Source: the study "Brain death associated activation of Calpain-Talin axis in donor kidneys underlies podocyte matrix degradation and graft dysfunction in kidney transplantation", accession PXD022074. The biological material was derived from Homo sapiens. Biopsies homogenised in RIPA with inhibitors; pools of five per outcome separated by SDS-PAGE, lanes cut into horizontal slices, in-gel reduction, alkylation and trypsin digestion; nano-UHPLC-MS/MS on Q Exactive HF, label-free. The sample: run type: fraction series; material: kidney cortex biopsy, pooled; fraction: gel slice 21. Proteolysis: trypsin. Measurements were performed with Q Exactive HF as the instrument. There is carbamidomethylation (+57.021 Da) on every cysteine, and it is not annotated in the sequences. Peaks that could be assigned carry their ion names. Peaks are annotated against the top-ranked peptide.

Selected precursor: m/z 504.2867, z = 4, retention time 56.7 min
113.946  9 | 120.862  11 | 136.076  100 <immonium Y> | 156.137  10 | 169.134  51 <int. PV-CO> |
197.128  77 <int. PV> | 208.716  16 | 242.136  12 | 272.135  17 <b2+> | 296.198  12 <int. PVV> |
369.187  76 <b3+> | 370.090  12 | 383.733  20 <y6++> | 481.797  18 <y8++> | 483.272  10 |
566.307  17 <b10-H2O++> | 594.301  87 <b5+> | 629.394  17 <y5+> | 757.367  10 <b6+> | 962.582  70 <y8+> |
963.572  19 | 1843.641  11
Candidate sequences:
1. RDPPQYPVVPVHLDRII, probability 90%
PTMs: none
Cleavages seen: 7 of 16
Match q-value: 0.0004
Protein match: Non-secretory ribonuclease (RNASE2, P10153)
Neutral mass: 2013.118 Da